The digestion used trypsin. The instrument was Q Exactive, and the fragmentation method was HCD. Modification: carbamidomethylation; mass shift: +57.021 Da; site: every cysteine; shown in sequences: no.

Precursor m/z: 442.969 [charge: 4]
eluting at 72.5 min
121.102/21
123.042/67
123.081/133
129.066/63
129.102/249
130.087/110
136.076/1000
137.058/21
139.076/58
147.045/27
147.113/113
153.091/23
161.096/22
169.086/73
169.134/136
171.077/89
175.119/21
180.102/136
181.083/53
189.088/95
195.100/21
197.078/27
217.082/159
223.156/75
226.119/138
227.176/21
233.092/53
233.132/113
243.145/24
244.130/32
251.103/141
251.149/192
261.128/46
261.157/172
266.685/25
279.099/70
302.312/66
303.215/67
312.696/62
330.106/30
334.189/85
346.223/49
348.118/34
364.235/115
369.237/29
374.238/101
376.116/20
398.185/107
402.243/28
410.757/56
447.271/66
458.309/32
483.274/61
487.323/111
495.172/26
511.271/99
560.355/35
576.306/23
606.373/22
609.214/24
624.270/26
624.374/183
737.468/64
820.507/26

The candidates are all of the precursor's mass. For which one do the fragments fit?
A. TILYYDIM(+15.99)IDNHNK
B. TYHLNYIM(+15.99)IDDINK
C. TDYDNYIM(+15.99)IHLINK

C, i.e. TDYDNYIM(+15.99)IHLINK. The b and y ions that match come to 2 for A, 3 for B and 10 for C.

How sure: 99%
Fragment ions: y1 = 147.113, y2 = 261.157, y3 = 374.238, y4 = 487.323, y5^2 = 312.696, y6 = 737.468, y6^2 = 369.237, b2 = 217.082, b4 = 495.172, b5 = 609.214, y1-H2O = 129.102, y1-NH3 = 130.087, y2-H2O = 243.145, y2-NH3 = 244.130, y7-CH4SO = 820.507, a2 = 189.088, internal IH-CO = 223.156, internal LI = 227.176, internal IM(+15.99)-CO = 233.132, internal DY-CO = 251.103, internal IH = 251.149, internal IM(+15.99) = 261.128, internal DY = 279.099, internal IHL = 364.235, internal M(+15.99)IH = 398.185, internal IM(+15.99)IH = 511.271, imm(Y) = 136.076